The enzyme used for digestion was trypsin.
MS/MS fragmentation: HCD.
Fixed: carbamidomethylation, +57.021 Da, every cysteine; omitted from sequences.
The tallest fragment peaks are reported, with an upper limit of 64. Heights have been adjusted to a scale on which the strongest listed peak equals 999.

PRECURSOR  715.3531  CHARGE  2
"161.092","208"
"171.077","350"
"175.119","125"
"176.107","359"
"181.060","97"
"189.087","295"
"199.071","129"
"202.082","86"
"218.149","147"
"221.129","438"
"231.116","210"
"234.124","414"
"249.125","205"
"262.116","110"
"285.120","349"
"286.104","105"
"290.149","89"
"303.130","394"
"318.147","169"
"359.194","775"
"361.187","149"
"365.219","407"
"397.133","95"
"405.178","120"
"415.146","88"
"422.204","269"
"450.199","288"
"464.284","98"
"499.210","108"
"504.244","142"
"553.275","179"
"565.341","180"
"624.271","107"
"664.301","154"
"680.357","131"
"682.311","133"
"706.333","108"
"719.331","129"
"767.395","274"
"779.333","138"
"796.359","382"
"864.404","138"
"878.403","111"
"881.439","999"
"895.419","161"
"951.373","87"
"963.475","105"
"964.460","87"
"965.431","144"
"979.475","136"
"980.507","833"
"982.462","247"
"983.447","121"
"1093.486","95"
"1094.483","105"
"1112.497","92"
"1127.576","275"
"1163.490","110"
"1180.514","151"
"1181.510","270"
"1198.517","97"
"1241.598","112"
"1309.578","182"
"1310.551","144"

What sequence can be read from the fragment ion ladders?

Given a precursor m/z of 715.3531 and a charge of 2+, the neutral mass equals 1428.692 Da.

Start at 19.018 (water plus a proton) and follow the y series from the C-terminus:
y2 218.149: +199.131 = a mass that would fit A + K
y3 365.219: +147.070 = F
y4 464.284: +99.065 = V
y5 565.341: +101.057 = T
y6 680.357: +115.016 = D
y7 767.395: +87.038 = S
y8 881.439: +114.044 = N
y9 980.507: +99.068 = V
y10 1127.576: +147.069 = F
Delta mass, final y ion to intact peptide (MH+): 302.12 = an unread stretch

b series, N-terminal end first, starting from the mass of a proton (1.007):
b2 189.087: +188.080 = a mass that would fit G + M, or S + T
b3 303.130: +114.043 = N
b4 450.199: +147.069 = F

Sequence with mass gaps: [188.080 Da]NFVNSDTVF[199.131 Da].

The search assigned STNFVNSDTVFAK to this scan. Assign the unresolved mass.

188.080 = ST (calculated 188.080)
199.131 = AK (calculated 199.132)
Its calculated mass is 1428.689 Da, and the precursor gives 1428.692.

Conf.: high, 99%
Ion assignments:
161.092,a2
171.077,b2-H2O
189.087,b2
202.082,internal NS
218.149,y2
234.124,internal NF-CO
262.116,internal NF
285.120,b3-H2O
286.104,b3-NH3
303.130,b3
361.187,internal NFV
365.219,y3
422.204,a4
450.199,b4
464.284,y4
565.341,y5
680.357,y6
767.395,y7
864.404,y8-NH3
881.439,y8
963.475,y9-NH3
980.507,y9
1127.576,y10